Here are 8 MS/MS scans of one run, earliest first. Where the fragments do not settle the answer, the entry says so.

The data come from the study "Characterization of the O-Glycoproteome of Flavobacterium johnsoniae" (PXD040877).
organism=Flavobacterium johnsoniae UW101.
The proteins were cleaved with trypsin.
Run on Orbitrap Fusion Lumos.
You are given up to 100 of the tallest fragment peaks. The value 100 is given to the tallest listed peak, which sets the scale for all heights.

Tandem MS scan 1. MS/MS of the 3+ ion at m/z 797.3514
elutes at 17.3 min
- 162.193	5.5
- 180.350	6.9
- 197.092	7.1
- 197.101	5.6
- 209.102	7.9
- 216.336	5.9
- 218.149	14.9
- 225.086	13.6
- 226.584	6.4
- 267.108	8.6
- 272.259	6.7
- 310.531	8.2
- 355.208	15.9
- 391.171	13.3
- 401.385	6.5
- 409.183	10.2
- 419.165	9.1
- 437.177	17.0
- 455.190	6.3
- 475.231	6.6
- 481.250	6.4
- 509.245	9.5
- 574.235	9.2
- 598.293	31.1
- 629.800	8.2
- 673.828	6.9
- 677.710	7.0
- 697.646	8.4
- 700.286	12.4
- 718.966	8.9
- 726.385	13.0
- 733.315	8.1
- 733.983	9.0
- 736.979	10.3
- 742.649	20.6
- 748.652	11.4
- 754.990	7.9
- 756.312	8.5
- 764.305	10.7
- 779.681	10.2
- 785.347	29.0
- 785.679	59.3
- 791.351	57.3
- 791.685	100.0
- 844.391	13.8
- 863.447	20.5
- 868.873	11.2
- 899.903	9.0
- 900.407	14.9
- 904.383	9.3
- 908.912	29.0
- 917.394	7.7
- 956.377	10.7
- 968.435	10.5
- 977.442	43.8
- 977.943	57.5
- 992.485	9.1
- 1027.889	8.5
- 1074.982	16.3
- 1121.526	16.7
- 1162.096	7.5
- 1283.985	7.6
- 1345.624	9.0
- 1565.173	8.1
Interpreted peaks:
y2 +AK	218.149
y3 +H	355.208
y6 +GGE	598.293
y7 +K	726.385
y8 +H	863.447
y9 +E	992.485
y10 +E	1121.526
y11++ +H	629.800
y12 +S	1345.624
y16++	844.391
y17++ +E	908.912
y18++ +H	977.442
y19+++ +H	697.646
b4	437.177
b5 +H	574.235
b14++	764.305
y17-H2O++	899.903
y17-NH3++	900.407
y18-H2O++	968.435
b2-H2O	225.086
b4-H2O	419.165
b7-H2O	756.312
b9-H2O	956.377
a4	409.183
p-H2O+++	791.351
p-NH3+++	791.685
internal HA	209.102
internal HE	267.108
y18++ iso1	977.943
Putative IDs:
1. (+42.01)-EAGHHEAAEASHEEHKGGEHAK 0.55
2. anything else 0.45

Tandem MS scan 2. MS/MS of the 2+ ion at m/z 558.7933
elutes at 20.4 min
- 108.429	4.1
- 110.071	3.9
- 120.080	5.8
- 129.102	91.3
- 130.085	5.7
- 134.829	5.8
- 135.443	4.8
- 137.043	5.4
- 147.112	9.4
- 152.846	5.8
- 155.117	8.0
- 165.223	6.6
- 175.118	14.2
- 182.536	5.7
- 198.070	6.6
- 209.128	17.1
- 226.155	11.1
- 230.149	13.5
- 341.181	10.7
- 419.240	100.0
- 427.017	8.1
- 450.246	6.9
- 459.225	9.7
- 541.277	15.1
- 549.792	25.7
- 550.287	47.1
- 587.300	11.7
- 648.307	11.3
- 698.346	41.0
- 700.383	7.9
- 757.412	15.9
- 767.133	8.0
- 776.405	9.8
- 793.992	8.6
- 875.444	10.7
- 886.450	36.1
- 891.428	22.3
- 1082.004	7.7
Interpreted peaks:
y1 +R	175.118
y3 +PF	419.240
y5 +ND	648.307
y6 +K	776.405
y7 +D	891.428
b2 +(+26.02)-AK	226.155
b3 +D	341.181
b6 +KND	698.346
b2-NH3	209.128
p-H2O++	549.792
immonium F	120.080
Putative IDs:
1. (+26.02)-AKDKNDPFR 0.85
2. anything else 0.15
Modifications: an acetaldehyde adduct on the N-terminus | Precursor error: -0.3 ppm | Explained intensity: 42% | Cleavages seen: 5 of 8

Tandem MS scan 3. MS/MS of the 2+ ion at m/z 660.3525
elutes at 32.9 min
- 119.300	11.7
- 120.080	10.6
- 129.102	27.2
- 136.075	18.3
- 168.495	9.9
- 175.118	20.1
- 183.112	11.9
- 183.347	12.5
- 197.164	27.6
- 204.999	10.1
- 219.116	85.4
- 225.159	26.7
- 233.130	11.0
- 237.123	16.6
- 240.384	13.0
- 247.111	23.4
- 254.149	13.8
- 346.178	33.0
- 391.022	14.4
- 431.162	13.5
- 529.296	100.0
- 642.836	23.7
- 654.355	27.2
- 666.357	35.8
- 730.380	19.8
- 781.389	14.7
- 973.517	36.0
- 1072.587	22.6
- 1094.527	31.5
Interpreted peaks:
y5	529.296
y9	973.517
y10 +V	1072.587
b2 +M(+15.99)V	247.111
b3 +V	346.178
y1-H2O	129.102
b2-CH4SO	183.112
a2	219.116
internal PGV	254.149
Putative IDs:
1. M(+15.99)VVETTIPGVEK at M+1 0.40
2. anything else 0.60

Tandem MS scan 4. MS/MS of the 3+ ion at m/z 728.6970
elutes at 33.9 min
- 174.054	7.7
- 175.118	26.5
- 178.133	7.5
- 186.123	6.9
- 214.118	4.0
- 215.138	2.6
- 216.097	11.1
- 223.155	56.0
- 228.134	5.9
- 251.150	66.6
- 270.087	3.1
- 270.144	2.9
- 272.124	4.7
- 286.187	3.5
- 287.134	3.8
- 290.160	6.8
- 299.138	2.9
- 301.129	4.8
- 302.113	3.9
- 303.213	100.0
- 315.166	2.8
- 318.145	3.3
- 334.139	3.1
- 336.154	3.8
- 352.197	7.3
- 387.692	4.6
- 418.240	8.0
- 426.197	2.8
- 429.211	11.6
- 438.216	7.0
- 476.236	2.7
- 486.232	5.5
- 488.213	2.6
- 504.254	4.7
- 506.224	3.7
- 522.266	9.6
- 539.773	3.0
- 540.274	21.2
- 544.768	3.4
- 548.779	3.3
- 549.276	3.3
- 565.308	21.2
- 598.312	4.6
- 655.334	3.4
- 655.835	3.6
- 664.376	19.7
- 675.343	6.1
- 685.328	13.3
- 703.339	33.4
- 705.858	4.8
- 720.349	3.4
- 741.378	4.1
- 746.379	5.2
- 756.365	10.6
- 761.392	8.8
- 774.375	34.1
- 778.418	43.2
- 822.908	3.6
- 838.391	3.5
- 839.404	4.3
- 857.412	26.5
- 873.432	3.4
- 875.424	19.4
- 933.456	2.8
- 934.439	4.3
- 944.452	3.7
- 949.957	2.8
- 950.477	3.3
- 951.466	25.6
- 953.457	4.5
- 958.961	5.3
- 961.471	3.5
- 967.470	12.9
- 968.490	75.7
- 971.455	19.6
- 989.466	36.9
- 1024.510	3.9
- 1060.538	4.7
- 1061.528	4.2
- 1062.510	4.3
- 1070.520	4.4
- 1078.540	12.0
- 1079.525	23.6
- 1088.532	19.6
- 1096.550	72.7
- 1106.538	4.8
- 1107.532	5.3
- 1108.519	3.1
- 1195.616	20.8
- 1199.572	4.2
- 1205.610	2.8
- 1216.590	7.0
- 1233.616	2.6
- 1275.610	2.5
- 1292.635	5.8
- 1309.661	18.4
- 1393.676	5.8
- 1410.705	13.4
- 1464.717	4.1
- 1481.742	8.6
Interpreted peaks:
y1 +R	175.118
y2 +K	303.213
y3 +D	418.240
y4 +F	565.308
y5 +V	664.376
y6 +N	778.418
y7 +W(+3.99)	968.490
y8 +Q	1096.550
y8++	548.779
y9 +V	1195.616
y9++	598.312
y10 +N	1309.661
y10++	655.334
y11 +T	1410.705
y11++	705.858
y12 +A	1481.742
y12++	741.378
y13++ +Y	822.908
y14++ +T	873.432
y16++ +TS	967.470
b2 +HL	251.150
b3 +T	352.197
b5 +ST	540.274
b6 +Y	703.339
b7 +A	774.375
b7++	387.692
b8 +T	875.424
b8++	438.216
b9 +N	989.466
b10 +V	1088.532
b10++	544.768
b11 +Q	1216.590
y2-NH3	286.187
y6-NH3	761.392
y7-H2O	950.477
y7-NH3	951.466
y7-NH3++	476.236
y8-H2O	1078.540
y8-NH3	1079.525
y8-H2O++	539.773
y10-NH3	1292.635
y11-NH3	1393.676
y12-NH3	1464.717
y16-NH3++	958.961
b5-H2O	522.266
b6-H2O	685.328
b7-H2O	756.365
b8-H2O	857.412
b8-H2O++	429.211
b9-H2O	971.455
b9-H2O++	486.232
b10-H2O	1070.520
b11-NH3	1199.572
a2	223.155
a6	675.343
a7	746.379
a9	961.471
a10	1060.538
internal NV-CO	186.123
internal NV	214.118
internal LT	215.138
internal TN	216.097
internal VQ	228.134
internal ATN	287.134
internal TNV	315.166
internal TYA-H2O	318.145
internal TYA	336.154
y8++ iso1	549.276
y10++ iso1	655.835
Putative IDs:
1. HLTSTYATNVQW(+3.99)NVFDKR 0.90
Modifications: oxidation to kynurenine on W12 | Precursor error: -3.1 ppm | Explained intensity: 90% | Cleavages seen: 16 of 17

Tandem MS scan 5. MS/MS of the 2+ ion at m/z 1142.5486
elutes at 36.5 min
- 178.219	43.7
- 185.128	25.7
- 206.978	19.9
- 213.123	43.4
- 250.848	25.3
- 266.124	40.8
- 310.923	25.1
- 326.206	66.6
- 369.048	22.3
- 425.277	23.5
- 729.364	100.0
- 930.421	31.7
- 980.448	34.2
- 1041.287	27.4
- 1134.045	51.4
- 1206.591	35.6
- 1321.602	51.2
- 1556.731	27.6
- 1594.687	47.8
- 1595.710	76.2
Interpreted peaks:
y8	729.364
y12	1206.591
y13 +D	1321.602
y16 +GTD	1594.687
y18++ +HQ	930.421
b2 +(+42.01)-GL	213.123
b3 +I	326.206
b4 +V	425.277
a2	185.128
p-NH3++	1134.045
internal HQ	266.124
Putative IDs:
1. (+42.01)-GLIVHQGTDDFTTQPTGNAGGR 0.35
2. anything else 0.65

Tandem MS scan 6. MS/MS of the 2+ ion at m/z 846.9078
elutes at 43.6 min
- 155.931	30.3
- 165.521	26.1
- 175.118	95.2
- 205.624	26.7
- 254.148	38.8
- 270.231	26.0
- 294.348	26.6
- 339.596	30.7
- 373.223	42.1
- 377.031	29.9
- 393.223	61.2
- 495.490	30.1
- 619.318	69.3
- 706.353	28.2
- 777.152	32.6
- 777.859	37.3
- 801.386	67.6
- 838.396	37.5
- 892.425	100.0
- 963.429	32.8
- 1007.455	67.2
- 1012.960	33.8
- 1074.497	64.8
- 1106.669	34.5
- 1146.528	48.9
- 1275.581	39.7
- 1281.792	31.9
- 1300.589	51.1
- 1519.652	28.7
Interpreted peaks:
y1 +R	175.118
y3 +AF	393.223
y5 +PE	619.318
y6 +S	706.353
y7 +W	892.425
y8 +D	1007.455
b3 +(+26.02)-IGG	254.148
b7	801.386
b9 +WS	1074.497
b11 +PE	1300.589
y9-NH3	1146.528
y10-NH3	1275.581
p-NH3++	838.396
Putative IDs:
1. (+26.02)-IGGFERDWSPEAFR 0.90
Modifications: an acetaldehyde adduct on the N-terminus | Precursor error: -2.7 ppm | Explained intensity: 61% | Cleavages seen: 7 of 13

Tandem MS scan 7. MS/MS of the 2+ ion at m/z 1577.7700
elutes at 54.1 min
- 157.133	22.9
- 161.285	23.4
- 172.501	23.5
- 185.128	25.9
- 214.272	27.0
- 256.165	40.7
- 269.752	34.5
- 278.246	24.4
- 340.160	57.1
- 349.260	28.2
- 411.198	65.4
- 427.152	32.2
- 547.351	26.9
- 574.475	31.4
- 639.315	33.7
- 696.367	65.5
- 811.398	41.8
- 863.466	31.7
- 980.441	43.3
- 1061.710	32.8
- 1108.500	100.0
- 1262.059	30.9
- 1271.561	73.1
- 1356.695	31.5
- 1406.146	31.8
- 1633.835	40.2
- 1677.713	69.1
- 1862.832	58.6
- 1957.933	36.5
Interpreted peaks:
y8	980.441
y10 +GA	1108.500
y11 +Y	1271.561
y15	1677.713
b2 +AL	185.128
b3 +A	256.165
a2	157.133
internal PQN	340.160
internal PQNA	411.198
Putative IDs:
1. ALAIDPQNATALLAIGDAYYGANNQNEAYK at M+1 0.40
2. ALAIDPQN(+0.98)ATALLAIGDAYYGANNQNEAYK 0.15
3. anything else 0.45
The extra dalton could be deamidation or an isotope peak.

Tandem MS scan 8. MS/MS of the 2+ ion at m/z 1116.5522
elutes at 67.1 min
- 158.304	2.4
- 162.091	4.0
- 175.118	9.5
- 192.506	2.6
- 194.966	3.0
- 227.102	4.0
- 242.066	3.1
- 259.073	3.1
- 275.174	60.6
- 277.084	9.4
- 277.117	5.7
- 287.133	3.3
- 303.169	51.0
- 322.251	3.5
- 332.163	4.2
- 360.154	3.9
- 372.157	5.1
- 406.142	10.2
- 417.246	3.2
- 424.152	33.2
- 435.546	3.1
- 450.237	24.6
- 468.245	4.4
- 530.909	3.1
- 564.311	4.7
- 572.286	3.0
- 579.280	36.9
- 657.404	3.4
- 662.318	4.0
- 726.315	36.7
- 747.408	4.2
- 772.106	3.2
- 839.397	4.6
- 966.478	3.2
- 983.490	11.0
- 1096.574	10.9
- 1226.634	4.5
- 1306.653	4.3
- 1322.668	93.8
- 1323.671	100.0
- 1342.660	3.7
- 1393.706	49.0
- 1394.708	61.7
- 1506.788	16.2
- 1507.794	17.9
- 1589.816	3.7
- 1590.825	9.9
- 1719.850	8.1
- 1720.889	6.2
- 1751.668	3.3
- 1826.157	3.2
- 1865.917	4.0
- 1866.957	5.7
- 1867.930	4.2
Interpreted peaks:
y1 +R	175.118
y3 +IE	417.246
y4 +F	564.311
y7 +QQY	983.490
y8 +I	1096.574
y10 +PE	1322.668
y11 +A	1393.706
y12 +I	1506.788
b2 +(+26.02)-YL	303.169
b3 +F	450.237
b4 +E	579.280
b5 +M(+15.99)	726.315
b6 +I	839.397
y2-NH3	287.133
y13-CH4SO	1589.816
b5-CH4SO	662.318
a1	162.091
a2	275.174
internal PE	227.102
internal EM(+15.99)-H2O	259.073
internal EM(+15.99)	277.084
internal FE	277.117
internal M(+15.99)IA	332.163
internal FEM(+15.99)-H2O	406.142
internal FEM(+15.99)	424.152
internal PEIQ	468.245
y10 iso1	1323.671
y11 iso1	1394.708
y12 iso1	1507.794
Putative IDs:
1. (+26.02)-YLFEM(+15.99)IAPEIQQYFIER 0.90
Modifications: an acetaldehyde adduct on the N-terminus and oxidation on M5 | Precursor error: -3.3 ppm | Explained intensity: 87% | Cleavages seen: 11 of 16